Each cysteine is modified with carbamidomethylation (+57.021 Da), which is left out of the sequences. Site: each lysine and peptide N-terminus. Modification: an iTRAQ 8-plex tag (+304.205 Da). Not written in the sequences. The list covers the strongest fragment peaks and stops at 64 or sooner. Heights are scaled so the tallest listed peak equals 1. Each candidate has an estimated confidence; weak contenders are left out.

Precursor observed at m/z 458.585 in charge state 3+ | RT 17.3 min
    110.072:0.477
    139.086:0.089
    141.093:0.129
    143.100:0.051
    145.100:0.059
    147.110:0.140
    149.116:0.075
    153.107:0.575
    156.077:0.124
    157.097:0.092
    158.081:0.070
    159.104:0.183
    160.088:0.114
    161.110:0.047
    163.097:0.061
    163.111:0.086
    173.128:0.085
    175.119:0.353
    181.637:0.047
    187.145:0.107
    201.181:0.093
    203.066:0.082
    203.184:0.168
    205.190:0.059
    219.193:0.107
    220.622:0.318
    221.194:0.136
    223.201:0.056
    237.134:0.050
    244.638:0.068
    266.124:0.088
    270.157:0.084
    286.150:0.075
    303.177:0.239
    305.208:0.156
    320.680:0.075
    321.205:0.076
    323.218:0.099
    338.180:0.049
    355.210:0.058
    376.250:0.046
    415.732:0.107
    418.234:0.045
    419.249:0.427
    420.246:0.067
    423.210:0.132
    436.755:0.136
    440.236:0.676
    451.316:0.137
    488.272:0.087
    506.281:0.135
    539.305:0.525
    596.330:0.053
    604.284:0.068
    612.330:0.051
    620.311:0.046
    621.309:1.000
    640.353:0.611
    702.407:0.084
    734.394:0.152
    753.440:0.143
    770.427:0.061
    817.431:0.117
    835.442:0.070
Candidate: NSDLTVHQR
Probability correct: 0.99
Competing matches: none
Modified residues: only the fixed ones
Share of listed intensity explained: 60%
Bonds covered: 8 of 8
Observed mass: 1372.733 Da
Termini: one end was not made by the enzyme
Interpreted peaks: 175.12 [y1+ +R]; 303.18 [y2+ +Q]; 440.24 [y3+ +H]; 220.62 [y3++]; 539.31 [y4+ +V]; 270.16 [y4++]; 640.35 [y5+ +T]; 320.68 [y5++]; 753.44 [y6+ +L]; 419.25 [b1+ +N]; 506.28 [b2+ +S]; 621.31 [b3+ +D]; 734.39 [b4+ +L]; 835.44 [b5+ +T]; 286.15 [y2-NH3+]; 423.21 [y3-NH3+]; 488.27 [b2-H2O+]; 604.28 [b3-NH3+]; 817.43 [b5-H2O+]; 203.07 [internal SD]; 237.13 [internal VH]; 266.12 [internal HQ]; 338.18 [internal TVH]; 110.07 [Imm-H]

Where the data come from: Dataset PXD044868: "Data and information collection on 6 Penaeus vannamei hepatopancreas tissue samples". The sample was prepared from Penaeus vannamei. The sample: material: hepatopancreas; treatment: white spot syndrome virus infection; time: 12 h post infection. The peptides come from proteins digested with trypsin. Which instrument? Q Exactive HF.